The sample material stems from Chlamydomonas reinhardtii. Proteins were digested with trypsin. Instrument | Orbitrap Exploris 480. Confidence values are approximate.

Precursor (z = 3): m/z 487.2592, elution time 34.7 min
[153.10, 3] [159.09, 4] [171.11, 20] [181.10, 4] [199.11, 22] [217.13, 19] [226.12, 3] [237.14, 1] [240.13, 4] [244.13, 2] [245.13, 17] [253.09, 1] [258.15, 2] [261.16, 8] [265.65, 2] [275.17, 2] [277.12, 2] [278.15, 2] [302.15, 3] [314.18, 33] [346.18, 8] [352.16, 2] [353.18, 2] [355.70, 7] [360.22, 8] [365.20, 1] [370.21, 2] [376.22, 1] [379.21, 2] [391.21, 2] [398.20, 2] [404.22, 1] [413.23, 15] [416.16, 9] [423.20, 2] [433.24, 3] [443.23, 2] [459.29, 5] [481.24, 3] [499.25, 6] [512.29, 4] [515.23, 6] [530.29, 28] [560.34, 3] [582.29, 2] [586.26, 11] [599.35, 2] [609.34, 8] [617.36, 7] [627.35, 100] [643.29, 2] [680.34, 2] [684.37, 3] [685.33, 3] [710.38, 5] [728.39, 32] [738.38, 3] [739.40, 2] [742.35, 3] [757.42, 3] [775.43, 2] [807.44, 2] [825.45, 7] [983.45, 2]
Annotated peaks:
261.16 → y2 +NK
360.22 → y3 +V
459.29 → y4 +V
560.34 → y5 +T
617.36 → y6 +G
775.43 → y8 +GT
416.16 → b3 +YDH
515.23 → b4 +V
586.26 → b5 +A
685.33 → b6 +V
742.35 → b7 +G
244.13 → y2-NH3
599.35 → y6-H2O
757.42 → y8-H2O
379.21 → y8-H2O 2+
983.45 → b10-H2O
Peptide: YDHVAVGTGTVVNK - very likely
Modifications: none
Monoisotopic mass: 1458.7467 Da
Bonds covered: 10 of 13
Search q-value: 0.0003
Species: Chlamydomonas reinhardtii
Probably mixed in: FPTPPGTQK (2+, m/z 486.76): b2 245.13, y2 275.17, b3 346.18, y3 376.22, y4 433.24, b4 443.23, y5 530.29, y6 627.35, y7 728.39, y8 825.45